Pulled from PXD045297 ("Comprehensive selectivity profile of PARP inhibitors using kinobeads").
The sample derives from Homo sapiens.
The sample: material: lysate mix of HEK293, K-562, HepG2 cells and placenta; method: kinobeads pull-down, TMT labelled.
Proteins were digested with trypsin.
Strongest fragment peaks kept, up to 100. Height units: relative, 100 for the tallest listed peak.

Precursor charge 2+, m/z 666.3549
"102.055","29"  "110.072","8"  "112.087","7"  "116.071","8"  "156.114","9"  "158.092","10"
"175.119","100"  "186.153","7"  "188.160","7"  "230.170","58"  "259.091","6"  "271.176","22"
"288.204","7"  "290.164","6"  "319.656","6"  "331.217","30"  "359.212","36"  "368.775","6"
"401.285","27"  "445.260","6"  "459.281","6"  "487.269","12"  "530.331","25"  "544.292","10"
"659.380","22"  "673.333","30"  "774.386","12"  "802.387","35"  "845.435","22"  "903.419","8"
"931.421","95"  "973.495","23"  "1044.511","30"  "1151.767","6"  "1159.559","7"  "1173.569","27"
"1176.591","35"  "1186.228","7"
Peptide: (tmt)-EQGEEELLR [almost certain]
PTMs: a TMT 6/10/11-plex tag on the N-terminus | Molecular formula: C53[13C]4H95N14[15N]O21 | Share of listed intensity explained: 81% | Bonds covered: 8 of 8 | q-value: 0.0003 | Species: Homo sapiens | Stretches of unproven order: none
Fragment ions: 102.055 (E immonium) | 112.087 (R-NH3 immonium) | 158.092 (y(1)-NH3) | 175.119 (y(1)) | 230.170 (intact tag) | 259.091 (internal-EE) | 271.176 (y(2)-NH3) | 288.204 (y(2)) | 331.217 (a(1)) | 359.212 (b(1)) | 401.285 (y(3)) | 459.281 (a(2)) | 487.269 (b(2)) | 530.331 (y(4)) | 544.292 (b(3)) | 659.380 (y(5)) | 673.333 (b(4)) | 774.386 (a(5)) | 802.387 (b(5)) | 845.435 (y(7)) | 931.421 (b(6)) | 973.495 (y(8)) | 1044.511 (b(7))